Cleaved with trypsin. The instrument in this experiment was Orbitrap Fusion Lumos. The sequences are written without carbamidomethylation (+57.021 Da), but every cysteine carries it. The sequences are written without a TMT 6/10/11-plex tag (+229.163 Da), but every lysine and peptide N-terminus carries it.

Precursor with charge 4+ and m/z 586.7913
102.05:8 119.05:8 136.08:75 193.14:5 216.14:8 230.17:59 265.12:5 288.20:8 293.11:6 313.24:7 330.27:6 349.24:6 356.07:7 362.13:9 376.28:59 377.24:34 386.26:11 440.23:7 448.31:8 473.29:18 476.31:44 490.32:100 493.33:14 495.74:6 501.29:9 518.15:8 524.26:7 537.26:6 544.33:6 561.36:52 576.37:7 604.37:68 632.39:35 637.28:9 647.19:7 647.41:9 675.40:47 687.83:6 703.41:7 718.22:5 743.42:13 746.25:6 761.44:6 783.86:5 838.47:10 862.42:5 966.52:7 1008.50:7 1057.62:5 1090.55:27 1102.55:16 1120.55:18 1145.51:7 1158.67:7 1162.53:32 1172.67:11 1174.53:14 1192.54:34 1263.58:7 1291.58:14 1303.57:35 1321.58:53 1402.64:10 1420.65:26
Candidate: FVQAYQSDEVYEAANK + an aluminium ion in place of three protons (+23.958 Da) (site open)
Confidence: very likely, 90%
Fragment assignments: [(376.28, "y1 +K"), (490.32, "y2 +N"), (561.36, "y3 +A"), (632.39, "y4 +A"), (761.44, "y5 +E"), (377.24, "b1 +F"), (476.31, "b2 +V"), (604.37, "b3 +Q"), (675.40, "b4 +A"), (838.47, "b5 +Y"), (966.52, "b6 +Q"), (1192.54, "b8 +SD(+23.96)"), (1321.58, "b9 +E"), (1420.65, "b10 +V"), (473.29, "y2-NH3"), (544.33, "y3-NH3"), (743.42, "y5-H2O"), (1174.53, "b8-H2O"), (1303.57, "b9-H2O"), (1402.64, "b10-H2O"), (349.24, "a1"), (448.31, "a2"), (576.37, "a3"), (647.41, "a4"), (265.12, "YE-CO internal"), (293.11, "YE internal"), (356.07, "SD(+23.96)E internal"), (518.15, "YQSD(+23.96) internal"), (102.05, "imm. E"), (136.08, "imm. Y"), (230.17, "whole tag")]